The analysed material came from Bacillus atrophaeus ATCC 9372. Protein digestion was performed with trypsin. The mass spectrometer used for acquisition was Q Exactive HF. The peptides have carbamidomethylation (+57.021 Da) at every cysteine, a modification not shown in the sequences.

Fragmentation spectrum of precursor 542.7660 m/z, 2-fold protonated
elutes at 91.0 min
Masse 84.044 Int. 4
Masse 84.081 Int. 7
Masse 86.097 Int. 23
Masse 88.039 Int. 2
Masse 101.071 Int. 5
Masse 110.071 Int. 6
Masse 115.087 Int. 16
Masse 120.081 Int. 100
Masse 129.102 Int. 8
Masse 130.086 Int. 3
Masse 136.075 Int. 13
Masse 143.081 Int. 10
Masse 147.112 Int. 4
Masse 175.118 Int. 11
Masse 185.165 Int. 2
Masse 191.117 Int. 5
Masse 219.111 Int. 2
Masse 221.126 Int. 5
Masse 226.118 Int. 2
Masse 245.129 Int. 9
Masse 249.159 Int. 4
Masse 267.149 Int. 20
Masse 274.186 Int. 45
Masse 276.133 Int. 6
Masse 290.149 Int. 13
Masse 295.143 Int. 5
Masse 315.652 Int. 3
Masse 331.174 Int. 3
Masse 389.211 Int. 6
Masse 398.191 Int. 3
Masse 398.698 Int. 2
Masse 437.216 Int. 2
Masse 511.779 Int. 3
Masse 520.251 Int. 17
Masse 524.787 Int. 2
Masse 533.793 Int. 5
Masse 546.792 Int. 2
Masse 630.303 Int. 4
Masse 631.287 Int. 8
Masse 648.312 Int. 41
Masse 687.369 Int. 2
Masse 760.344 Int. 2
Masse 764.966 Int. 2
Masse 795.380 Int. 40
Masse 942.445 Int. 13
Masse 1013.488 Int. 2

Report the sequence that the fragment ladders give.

For precursor m/z 542.7660 and charge 2+: neutral mass 1083.517 Da.

The y-ion series, read from the C-terminus, with a start of 19.018 (water plus a proton):
y1 175.118: +156.100 = R
y2 274.186: +99.068 = V
y3 389.211: +115.025 = D
y4 520.251: +131.040 = M
y5 648.312: +128.061 = Q
y6 795.380: +147.068 = F
y7 942.445: +147.065 = F
y8 1013.488: +71.043 = A
Remaining mass between the last y ion and MH+: 71.04 = A

Series: b; read from: N-terminus; start: a proton (1.007):
b2 143.081: +142.074 = possibly A + A
b3 290.149: +147.068 = F
b4 437.216: +147.067 = F

The spectrum matches AAFFQMDVR, whose calculated mass is 1083.517 Da.

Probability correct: 99%
Fragment assignments:
84.04 Q-NH3 immonium
88.04 D immonium
101.07 Q immonium
115.09 a2
120.08 F immonium
143.08 b2
175.12 y1
191.12 internal AF-CO
219.11 internal AF
267.15 internal FF-CO
274.19 y2
276.13 internal FQ
290.15 b3
295.14 internal FF
315.65 y5-H2O^2+
389.21 y3
398.19 y6^2+
437.22 b4
520.25 y4
630.30 y5-H2O
631.29 y5-NH3
648.31 y5
795.38 y6
942.45 y7
1013.49 y8